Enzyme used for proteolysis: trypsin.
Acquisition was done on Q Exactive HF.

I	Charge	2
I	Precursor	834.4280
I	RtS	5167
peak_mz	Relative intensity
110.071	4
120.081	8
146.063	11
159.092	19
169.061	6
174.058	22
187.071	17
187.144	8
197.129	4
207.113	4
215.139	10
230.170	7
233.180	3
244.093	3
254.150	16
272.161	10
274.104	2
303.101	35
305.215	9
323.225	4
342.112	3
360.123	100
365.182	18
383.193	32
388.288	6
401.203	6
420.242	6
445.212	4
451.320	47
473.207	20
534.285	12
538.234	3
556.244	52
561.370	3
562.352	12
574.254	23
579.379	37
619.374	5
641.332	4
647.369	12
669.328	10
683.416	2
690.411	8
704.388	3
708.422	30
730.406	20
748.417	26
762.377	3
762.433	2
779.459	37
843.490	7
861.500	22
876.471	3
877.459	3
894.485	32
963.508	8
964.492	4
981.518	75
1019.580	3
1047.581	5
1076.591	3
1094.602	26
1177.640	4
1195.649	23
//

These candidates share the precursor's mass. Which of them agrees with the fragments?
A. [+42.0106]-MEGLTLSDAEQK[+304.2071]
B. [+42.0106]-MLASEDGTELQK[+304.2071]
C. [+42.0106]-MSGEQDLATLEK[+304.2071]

Answer: A
The counts of b and y ions that match are 13 for A, 6 for B and 3 for C.

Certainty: almost certain, 99%
Assignments:
451.320 y1
579.379 y2
708.422 y3
779.459 y4
894.485 y5
981.518 y6
1094.602 y7
1195.649 y8
174.058 b1
303.101 b2
360.123 b3
473.207 b4
574.254 b5
561.370 y2-H2O
562.352 y2-NH3
690.411 y3-H2O
762.433 y4-NH3
876.471 y5-H2O
877.459 y5-NH3
963.508 y6-H2O
964.492 y6-NH3
1076.591 y7-H2O
1177.640 y8-H2O
342.112 b3-H2O
556.244 b5-H2O
669.328 b6-H2O
146.063 a1
445.212 a4
169.061 internal-EG-H2O
187.071 internal-EG
187.144 internal-LT-CO
197.129 internal-LT-H2O
215.139 internal-LT
254.150 internal-GLT-H2O
272.161 internal-GLT
274.104 internal-SDA
401.203 internal-EGLT
305.215 intact tag
Looks chimeric with: [+304.2071]-DNLTLWTSDQQDDDGGEGNN (3+), giving b2 534.285, b3 647.369, b4 748.417, b5 861.500, b6 1047.581